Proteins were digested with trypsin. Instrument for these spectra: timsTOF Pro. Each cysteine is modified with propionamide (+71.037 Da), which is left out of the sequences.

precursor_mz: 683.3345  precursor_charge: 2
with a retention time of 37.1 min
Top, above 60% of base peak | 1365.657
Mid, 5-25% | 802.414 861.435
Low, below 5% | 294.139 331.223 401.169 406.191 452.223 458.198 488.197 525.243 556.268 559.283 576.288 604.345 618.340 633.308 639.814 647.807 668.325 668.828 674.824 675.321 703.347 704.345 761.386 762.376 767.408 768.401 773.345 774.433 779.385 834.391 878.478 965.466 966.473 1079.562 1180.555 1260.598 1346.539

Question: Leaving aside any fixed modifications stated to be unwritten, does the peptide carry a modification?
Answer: No reportable modification.

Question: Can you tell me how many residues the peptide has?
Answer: Residue count: 11.

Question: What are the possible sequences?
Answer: SPSSEVWFDRR
Probability: 0.99

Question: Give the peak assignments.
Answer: 1365.657 -> parent, 861.435 -> y6-NH3, 488.197 -> b5, 762.376 -> y5-NH3, 773.345 -> b7, 675.321 -> parent-NH3^2 M+1, 639.814 -> y10^2, 331.223 -> y2, 674.824 -> parent-NH3^2, 761.386 -> y5-H2O, 779.385 -> y5, 1260.598 -> y10-H2O, 878.478 -> y6, 576.288 -> y4-NH3

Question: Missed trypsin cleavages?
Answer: The count is 1, after R10.

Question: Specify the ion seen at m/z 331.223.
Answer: The signal at m/z 331.223 is annotated y2: the last 2 residues (RR), charge 1+.

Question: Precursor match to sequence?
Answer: Error +5.2 ppm vs. calculated m/z 683.3309.